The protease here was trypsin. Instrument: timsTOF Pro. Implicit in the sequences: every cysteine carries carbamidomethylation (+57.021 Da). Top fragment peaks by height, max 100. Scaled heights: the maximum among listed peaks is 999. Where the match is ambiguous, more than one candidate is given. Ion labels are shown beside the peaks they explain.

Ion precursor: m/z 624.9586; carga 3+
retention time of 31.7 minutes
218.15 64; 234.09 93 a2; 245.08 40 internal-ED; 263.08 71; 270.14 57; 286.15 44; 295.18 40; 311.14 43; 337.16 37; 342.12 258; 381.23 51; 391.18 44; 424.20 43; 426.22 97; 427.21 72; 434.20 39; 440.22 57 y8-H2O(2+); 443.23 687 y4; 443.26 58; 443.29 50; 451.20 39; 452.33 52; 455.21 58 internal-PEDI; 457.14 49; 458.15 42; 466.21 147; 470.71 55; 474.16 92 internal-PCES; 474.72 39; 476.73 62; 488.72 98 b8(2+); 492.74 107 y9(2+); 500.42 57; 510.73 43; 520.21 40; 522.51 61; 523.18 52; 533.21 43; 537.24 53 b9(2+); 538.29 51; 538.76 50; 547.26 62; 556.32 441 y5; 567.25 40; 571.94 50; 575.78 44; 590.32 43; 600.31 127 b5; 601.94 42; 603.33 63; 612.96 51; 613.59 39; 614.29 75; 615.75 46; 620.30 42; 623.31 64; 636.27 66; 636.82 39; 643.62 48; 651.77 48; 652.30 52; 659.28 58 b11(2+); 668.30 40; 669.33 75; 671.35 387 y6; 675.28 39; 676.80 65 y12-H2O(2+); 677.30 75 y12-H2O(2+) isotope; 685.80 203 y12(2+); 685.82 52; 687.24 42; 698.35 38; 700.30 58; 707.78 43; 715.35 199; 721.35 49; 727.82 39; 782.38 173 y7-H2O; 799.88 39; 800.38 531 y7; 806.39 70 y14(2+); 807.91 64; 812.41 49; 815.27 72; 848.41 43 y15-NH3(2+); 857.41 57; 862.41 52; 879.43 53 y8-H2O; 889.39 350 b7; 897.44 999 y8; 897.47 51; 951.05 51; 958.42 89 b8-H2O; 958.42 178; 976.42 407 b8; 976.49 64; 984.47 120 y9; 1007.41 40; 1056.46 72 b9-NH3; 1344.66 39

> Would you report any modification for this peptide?
Negative.

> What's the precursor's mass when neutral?
Neutral mass = 3 × (m/z − 1.00728) = 1871.854 Da.

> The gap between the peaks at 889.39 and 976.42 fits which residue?
The residue matching the gap of 87.03 is serine (S), residue mass 87.03.

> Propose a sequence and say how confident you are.
CTLKPCESPEDIPNGR, 99%